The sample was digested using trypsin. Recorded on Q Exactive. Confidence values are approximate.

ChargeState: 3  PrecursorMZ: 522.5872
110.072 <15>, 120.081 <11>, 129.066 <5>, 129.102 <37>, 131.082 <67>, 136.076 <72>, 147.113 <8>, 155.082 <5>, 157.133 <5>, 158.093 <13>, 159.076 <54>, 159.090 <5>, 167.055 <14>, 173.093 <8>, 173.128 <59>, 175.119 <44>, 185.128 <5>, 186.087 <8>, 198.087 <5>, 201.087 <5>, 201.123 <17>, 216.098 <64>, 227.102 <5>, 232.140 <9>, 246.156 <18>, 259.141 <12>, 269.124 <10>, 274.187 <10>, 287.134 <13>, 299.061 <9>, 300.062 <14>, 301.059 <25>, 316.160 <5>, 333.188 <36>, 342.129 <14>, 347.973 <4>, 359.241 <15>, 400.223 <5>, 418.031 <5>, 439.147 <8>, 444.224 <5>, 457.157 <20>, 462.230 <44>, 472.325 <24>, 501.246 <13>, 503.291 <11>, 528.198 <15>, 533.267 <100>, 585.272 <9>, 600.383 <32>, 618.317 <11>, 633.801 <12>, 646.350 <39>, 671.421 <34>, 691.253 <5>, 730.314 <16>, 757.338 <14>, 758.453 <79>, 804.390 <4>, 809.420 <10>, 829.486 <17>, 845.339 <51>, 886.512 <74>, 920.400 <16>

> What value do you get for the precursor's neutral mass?
Taking the proton mass 1.00728 off the m/z and then multiplying by 3 gives 1564.740 Da.

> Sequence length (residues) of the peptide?
14 residues long.

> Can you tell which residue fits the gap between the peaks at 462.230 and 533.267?
They sit 71.037 apart, and that matches alanine (A) (residue mass 71.037).

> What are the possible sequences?
TKPEDDAYLAETGR
Confidence in the match: 99%

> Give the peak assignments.
Imm-Y (136.076) | y1-NH3 (158.093) | y1 (175.119) | y2 (232.140) | y3-NH3 (316.160) | y3 (333.188) | internal PED (342.129) | y4-H2O (444.224) | internal PEDD (457.157) | y4 (462.230) | y5 (533.267) | y6 (646.350) | internal PEDDAY (691.253) | b7 (757.338) | y7 (809.420) | b8 (920.400)
Likely interfering peptide: SAGASAQLIAR [z=2] - b2 (159.076) | b3 (216.098) | y2 (246.156) | b4 (287.134) | y3 (359.241) | y4 (472.325) | y5 (600.383) | y6 (671.421) | y7 (758.453) | y8 (829.486) | y9 (886.512)